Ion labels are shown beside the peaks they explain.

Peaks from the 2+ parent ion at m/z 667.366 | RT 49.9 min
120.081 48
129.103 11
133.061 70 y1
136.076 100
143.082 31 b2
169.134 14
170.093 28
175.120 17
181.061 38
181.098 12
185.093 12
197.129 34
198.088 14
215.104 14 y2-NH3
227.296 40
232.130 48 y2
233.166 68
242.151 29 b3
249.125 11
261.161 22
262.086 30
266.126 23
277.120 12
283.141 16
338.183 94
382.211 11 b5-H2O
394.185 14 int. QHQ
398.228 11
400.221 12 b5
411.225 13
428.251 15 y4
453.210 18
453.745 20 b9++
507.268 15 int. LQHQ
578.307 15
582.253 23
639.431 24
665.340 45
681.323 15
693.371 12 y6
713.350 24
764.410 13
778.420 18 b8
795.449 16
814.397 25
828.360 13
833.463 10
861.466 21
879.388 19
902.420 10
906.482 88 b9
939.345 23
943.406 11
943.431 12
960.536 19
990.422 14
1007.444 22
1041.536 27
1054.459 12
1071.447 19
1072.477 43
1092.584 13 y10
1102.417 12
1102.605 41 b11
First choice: AAVSALQHQPVVN (prob. 99%)
Modified residues: none; Calculated mass: 1332.7150 Da; Explained intensity: 28%; Bonds covered: 8 of 12; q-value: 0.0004; Observed mass: 1332.717 Da; Order taken from the database: S4-A5, L6-Q7, P10-V11

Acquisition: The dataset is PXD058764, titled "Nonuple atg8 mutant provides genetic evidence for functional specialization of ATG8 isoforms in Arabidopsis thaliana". The sample was sourced from Arabidopsis thaliana. The digest was prepared with trypsin. The fragmentation method was HCD, and the measurements were made on Orbitrap Exploris 480.